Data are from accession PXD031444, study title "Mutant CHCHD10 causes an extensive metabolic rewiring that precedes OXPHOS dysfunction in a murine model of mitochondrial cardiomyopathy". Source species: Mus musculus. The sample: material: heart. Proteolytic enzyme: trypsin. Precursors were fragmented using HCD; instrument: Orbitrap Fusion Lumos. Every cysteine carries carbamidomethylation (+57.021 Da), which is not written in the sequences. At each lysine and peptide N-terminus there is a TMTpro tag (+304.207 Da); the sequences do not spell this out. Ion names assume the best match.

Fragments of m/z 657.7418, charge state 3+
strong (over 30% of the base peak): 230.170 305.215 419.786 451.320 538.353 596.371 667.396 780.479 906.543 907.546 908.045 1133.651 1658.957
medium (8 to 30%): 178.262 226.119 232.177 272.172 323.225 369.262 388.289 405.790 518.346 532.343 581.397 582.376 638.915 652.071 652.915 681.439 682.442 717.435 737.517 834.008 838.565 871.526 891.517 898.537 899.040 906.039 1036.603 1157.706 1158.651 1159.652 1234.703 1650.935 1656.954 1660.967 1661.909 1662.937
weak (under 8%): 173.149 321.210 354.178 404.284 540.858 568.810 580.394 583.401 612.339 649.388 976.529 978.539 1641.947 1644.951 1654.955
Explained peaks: [(451.32, "y1 +K"), (538.35, "y2 +S"), (667.40, "y3 +E"), (780.48, "y4 +L"), (1036.60, "y6 +QQ"), (1133.65, "y7 +P"), (1234.70, "y8 +T"), (737.52, "b1 +K"), (369.26, "b1^2"), (838.57, "b2 +T"), (419.79, "b2^2"), (532.34, "b4^2 +PQ"), (596.37, "b5^2 +Q"), (652.92, "b6^2 +L"), (717.44, "b7^2 +E"), (649.39, "y3-H2O"), (891.52, "y5-NH3"), (652.07, "precursor-NH3^3"), (354.18, "internal-PQQ"), (305.22, "whole tag")]
Suggested sequence: KTPQQLESK 0.99
Elemental formula: C69[13C]21H154N16[15N]6O25
Theoretical neutral mass: 1970.1982 Da
Bond coverage: 8 of 8
From protein: Eukaryotic translation initiation factor 5B (Eif5b, Q05D44)
Position in protein: 452-460
Protein's organism: Mus musculus
Order not fixed by the main ion series: none